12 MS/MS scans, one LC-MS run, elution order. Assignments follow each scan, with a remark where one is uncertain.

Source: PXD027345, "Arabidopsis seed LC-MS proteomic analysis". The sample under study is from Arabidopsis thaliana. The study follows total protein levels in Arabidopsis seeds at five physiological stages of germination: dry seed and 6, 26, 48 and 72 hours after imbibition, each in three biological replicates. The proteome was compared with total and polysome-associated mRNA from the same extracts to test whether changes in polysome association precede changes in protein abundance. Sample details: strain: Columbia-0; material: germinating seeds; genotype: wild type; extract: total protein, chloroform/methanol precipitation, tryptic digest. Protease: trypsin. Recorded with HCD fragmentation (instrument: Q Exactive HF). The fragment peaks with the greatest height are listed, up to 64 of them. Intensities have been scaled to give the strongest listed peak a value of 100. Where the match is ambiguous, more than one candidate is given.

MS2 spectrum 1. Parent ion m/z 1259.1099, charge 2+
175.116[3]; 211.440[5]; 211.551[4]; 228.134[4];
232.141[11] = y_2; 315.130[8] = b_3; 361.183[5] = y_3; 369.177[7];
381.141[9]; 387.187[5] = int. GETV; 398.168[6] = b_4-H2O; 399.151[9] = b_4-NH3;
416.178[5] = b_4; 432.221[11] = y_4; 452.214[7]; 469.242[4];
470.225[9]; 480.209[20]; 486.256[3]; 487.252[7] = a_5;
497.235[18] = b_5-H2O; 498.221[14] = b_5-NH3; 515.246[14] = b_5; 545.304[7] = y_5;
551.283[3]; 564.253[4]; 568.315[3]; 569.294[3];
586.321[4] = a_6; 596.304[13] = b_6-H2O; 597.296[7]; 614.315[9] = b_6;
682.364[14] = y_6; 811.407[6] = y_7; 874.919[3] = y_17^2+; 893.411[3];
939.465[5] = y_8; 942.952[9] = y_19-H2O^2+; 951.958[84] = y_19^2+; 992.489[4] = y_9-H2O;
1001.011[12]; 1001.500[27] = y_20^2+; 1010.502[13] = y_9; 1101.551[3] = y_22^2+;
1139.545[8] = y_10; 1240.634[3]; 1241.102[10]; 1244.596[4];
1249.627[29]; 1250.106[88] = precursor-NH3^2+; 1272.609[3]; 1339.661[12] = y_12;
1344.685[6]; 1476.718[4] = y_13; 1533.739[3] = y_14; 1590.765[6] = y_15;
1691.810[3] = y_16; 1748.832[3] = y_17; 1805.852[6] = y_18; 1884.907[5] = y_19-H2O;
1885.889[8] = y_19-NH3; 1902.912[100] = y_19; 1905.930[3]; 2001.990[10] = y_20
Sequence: QGETVVPGGTGGHSLEAQEHLAEGR as its M+1 isotope
How sure: 0.99

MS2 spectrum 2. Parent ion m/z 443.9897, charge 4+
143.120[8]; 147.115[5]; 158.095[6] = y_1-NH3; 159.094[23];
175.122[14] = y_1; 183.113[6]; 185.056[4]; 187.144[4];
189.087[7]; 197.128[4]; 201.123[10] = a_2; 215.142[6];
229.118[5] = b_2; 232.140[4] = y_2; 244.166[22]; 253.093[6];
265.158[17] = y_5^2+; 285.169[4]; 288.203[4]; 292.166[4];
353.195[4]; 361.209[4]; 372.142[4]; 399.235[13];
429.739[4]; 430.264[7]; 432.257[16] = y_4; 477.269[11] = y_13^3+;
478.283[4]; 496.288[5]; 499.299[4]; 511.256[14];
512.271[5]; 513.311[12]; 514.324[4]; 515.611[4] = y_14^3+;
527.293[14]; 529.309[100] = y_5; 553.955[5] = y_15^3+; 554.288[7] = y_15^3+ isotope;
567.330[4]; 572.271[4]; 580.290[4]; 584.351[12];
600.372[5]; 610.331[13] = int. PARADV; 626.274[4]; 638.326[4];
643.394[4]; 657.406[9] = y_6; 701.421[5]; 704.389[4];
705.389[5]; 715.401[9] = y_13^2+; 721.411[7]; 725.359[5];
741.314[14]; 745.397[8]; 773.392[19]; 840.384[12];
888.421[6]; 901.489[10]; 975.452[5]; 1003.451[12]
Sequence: IDDPARADVYKPSLGR
How sure: 0.99

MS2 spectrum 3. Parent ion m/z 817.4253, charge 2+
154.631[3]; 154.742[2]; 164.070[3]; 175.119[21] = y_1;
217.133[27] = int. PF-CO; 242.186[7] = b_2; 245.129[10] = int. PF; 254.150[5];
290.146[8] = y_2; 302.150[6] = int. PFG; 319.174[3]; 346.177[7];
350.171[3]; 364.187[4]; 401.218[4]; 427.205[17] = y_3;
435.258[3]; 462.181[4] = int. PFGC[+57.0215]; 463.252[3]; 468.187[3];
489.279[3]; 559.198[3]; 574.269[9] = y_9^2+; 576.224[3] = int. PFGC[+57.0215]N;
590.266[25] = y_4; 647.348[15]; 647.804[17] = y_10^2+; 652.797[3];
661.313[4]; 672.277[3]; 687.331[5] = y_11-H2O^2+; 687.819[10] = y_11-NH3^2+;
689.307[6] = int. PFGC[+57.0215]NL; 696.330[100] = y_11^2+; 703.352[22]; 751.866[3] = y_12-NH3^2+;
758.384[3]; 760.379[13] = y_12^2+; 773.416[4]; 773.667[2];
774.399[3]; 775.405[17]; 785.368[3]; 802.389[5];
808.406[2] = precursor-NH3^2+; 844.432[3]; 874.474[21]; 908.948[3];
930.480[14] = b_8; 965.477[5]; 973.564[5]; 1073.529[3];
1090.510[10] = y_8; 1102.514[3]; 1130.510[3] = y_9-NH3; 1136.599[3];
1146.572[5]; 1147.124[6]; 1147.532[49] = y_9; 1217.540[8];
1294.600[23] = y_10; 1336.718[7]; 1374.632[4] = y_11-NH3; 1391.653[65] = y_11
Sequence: LKPFGC[+57.0215]NLLYHDR as its M+1 isotope
How sure: 0.99

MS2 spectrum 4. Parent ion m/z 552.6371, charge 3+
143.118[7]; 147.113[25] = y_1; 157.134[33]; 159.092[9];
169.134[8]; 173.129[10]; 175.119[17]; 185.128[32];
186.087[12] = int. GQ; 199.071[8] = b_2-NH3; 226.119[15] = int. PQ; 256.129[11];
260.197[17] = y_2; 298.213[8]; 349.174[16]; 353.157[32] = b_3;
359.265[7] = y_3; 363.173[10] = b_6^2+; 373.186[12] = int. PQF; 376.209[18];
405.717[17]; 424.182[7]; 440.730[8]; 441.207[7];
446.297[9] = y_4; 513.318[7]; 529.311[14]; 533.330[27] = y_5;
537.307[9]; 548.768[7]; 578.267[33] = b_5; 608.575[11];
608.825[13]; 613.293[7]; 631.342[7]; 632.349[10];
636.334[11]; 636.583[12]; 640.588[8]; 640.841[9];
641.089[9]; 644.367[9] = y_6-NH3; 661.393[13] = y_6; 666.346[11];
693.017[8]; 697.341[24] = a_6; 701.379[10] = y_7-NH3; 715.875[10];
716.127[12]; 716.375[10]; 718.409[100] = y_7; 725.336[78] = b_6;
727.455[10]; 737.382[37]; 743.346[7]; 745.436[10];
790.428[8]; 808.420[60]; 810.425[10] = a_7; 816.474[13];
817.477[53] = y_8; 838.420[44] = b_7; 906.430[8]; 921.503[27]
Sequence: TNHPQFLVGQSSVLK as its M+1 isotope
How sure: 0.99

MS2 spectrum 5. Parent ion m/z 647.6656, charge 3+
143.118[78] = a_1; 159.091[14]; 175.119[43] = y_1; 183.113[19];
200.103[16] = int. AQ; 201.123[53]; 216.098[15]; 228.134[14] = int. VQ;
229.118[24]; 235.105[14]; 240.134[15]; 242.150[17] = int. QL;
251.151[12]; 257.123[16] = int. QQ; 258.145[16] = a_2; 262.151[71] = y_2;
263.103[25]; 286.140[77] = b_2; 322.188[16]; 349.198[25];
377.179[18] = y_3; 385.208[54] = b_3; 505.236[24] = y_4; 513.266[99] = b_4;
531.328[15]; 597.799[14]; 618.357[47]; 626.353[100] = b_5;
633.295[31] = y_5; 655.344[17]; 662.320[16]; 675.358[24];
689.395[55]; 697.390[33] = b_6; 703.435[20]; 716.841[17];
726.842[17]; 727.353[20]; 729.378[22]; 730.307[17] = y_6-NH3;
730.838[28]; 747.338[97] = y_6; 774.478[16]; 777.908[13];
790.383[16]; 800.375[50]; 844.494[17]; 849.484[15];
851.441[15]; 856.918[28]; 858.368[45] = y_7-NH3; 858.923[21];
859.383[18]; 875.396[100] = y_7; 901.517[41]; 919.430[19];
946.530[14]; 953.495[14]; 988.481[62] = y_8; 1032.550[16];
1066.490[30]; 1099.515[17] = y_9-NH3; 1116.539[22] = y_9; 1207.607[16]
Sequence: [+57.0215]-IDVQLAQQLQNQQDSR
How sure: 0.65
Close rivals: ID[+57.0215]VQLAQQLQNQQDSR (0.05)
Too few site-determining ions to place the modification firmly.

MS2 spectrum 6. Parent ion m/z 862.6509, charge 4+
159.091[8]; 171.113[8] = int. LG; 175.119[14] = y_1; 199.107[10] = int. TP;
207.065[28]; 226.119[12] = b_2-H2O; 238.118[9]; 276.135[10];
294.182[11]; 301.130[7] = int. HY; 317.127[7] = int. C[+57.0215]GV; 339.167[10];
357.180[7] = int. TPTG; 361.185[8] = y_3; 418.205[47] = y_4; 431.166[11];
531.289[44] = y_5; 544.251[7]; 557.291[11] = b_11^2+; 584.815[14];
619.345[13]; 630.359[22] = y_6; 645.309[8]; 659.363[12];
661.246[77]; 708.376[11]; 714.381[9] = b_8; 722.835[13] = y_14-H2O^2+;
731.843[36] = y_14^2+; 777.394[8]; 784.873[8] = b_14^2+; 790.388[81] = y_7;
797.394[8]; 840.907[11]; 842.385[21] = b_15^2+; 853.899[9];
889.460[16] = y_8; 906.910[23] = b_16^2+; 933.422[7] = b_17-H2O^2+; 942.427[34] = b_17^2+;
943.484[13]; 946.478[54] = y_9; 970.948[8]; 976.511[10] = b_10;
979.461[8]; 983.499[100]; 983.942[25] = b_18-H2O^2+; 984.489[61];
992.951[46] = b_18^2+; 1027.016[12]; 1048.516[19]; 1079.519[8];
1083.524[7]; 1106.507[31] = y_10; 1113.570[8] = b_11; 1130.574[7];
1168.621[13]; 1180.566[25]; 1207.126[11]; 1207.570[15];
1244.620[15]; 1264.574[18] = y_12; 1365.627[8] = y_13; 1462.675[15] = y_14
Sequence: KDATAAGVYVHYYEDEATPTGTC[+57.0215]GVC[+57.0215]VLGGER as its M+1 isotope
How sure: 0.99

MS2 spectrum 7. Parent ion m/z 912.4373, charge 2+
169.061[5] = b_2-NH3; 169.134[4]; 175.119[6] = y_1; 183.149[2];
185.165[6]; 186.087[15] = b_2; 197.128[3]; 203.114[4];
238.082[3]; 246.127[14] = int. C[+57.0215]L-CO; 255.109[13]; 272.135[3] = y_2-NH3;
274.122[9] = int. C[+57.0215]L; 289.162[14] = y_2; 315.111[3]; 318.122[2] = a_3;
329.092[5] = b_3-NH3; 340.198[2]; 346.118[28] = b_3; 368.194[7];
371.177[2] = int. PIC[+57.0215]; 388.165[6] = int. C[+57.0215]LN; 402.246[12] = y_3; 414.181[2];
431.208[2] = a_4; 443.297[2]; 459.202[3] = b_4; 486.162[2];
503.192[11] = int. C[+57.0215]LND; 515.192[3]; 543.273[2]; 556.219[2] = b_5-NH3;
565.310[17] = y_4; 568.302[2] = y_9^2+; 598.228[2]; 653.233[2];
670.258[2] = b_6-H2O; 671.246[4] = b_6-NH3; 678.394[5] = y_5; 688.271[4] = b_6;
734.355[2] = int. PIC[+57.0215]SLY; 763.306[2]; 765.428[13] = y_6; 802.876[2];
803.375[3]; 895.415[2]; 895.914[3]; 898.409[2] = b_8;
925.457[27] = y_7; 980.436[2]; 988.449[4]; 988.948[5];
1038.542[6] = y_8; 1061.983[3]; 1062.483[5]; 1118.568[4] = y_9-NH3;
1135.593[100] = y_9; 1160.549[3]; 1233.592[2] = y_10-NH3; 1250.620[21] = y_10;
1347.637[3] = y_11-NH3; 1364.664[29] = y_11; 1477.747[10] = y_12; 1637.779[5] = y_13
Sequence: GQC[+57.0215]LNDPIC[+57.0215]SLYINR as its M+1 isotope
How sure: 0.99

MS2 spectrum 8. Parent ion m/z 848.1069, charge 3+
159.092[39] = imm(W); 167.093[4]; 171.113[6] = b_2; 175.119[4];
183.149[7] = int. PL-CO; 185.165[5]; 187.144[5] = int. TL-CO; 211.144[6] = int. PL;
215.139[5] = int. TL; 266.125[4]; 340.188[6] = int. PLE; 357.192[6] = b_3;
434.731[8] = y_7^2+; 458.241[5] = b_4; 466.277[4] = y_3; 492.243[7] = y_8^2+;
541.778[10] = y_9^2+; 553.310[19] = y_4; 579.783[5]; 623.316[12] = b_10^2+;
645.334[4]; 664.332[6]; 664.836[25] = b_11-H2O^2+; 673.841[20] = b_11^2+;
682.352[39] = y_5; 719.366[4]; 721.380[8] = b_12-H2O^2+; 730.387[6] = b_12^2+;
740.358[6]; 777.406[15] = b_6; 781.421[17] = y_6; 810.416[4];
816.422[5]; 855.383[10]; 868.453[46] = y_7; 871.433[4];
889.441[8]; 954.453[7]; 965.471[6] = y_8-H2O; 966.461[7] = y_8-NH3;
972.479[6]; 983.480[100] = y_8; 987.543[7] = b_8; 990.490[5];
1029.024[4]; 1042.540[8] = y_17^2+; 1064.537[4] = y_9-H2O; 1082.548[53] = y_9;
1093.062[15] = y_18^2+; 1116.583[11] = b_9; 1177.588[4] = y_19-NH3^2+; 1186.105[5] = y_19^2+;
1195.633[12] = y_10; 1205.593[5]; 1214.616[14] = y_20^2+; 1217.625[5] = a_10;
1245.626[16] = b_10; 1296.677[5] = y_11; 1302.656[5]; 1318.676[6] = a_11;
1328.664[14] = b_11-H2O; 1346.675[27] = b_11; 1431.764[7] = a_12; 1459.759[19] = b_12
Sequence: LGWTYRPLEETLVDSVESYRK as its M+1 isotope
How sure: 0.99

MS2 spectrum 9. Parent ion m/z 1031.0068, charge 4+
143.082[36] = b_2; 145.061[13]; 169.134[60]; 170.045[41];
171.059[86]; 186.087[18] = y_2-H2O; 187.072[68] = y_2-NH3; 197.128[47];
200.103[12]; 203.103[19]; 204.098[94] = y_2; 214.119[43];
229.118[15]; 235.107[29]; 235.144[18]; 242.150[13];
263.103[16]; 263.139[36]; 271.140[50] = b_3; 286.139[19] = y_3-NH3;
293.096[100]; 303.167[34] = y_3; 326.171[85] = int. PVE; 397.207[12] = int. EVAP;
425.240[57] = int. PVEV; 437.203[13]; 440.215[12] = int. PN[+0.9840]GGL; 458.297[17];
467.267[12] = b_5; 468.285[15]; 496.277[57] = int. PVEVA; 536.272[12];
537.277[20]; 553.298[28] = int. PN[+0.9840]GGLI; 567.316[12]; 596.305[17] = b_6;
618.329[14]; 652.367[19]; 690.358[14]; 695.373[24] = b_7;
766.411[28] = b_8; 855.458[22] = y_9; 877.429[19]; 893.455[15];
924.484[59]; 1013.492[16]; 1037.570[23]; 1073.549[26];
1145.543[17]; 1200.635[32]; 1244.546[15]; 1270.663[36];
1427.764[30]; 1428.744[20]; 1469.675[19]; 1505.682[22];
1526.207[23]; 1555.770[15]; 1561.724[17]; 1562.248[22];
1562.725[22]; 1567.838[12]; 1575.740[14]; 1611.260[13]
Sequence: AAQPVEVAPSYVFLAC[+57.0215]NHC[+57.0215]SSYYTGQILHPN[+0.9840]GGLIVNA as its M+2 isotope
How sure: 0.85
Close rivals: AAQPVEVAPSYVFLAC[+57.0215]NHC[+57.0215]SSYYTGQILHPNGGLIVNA as its M+3 isotope (0.05)
The 1 Da shift has two readings: isotope or deamidation.

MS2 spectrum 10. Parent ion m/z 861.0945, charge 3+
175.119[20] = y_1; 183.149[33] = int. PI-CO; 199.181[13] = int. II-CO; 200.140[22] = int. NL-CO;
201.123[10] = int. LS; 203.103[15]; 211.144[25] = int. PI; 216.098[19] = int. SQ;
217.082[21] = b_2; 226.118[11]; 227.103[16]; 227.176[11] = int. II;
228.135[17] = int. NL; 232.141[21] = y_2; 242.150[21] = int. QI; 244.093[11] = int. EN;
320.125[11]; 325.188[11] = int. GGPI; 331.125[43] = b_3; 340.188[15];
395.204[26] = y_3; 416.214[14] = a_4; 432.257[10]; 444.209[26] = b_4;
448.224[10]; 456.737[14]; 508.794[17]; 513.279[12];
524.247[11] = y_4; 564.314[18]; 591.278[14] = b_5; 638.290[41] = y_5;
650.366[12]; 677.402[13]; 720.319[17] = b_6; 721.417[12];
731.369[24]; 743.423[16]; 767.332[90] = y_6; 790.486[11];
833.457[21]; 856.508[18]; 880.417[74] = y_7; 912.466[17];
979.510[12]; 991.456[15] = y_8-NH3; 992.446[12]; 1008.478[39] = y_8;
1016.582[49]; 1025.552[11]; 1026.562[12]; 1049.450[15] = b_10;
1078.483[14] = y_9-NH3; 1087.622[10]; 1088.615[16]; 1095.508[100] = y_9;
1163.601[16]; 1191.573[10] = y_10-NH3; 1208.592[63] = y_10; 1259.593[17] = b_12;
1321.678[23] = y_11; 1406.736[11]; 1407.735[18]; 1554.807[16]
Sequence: SENLFESQGGPIILSQIENEYGR as its M+1 isotope
How sure: 0.99

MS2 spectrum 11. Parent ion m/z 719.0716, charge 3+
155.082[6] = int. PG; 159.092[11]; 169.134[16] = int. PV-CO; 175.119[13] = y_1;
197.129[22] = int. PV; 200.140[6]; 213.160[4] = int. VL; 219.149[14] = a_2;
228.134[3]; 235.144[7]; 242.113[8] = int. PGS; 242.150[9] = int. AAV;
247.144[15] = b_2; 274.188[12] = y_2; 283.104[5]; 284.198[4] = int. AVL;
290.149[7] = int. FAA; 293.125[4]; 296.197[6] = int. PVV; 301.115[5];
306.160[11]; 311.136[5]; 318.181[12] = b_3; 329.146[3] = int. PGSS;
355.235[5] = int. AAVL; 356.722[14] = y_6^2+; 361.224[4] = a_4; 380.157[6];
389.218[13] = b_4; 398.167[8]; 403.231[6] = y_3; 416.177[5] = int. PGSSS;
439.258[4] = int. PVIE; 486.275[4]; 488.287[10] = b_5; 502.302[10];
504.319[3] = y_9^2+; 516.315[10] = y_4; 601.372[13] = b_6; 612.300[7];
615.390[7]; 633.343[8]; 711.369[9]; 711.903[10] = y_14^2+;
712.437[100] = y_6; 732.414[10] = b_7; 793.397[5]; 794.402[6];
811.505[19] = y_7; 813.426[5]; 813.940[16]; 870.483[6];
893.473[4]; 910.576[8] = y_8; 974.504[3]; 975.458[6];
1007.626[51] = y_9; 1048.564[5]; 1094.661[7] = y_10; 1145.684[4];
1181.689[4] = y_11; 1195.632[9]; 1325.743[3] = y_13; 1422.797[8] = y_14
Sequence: VFAAVLMPGSSSPVVPVIEVR as its M+1 isotope
How sure: 0.99

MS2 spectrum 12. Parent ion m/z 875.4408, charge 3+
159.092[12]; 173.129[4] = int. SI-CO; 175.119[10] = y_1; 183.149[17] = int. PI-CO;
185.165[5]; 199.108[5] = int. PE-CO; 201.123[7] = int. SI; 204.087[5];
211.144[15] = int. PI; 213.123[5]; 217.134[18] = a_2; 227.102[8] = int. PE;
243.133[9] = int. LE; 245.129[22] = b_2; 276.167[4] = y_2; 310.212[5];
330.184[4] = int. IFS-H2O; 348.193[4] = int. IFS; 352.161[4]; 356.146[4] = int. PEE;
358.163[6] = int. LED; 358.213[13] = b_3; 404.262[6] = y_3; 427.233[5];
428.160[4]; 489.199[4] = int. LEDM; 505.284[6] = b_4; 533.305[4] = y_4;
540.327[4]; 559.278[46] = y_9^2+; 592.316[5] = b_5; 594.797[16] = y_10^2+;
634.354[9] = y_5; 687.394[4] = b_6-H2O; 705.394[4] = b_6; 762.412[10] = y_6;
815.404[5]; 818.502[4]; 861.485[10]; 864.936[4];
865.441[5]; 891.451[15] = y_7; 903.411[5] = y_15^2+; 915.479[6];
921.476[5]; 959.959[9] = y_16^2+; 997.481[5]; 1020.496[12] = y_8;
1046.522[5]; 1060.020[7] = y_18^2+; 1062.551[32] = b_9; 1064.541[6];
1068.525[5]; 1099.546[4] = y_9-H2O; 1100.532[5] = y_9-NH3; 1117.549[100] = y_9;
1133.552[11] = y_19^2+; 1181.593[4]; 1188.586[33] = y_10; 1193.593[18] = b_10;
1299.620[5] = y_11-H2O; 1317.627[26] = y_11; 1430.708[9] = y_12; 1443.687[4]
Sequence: FPIFSILEDMLEAPEEQTEKTR as its M+1 isotope
How sure: 0.99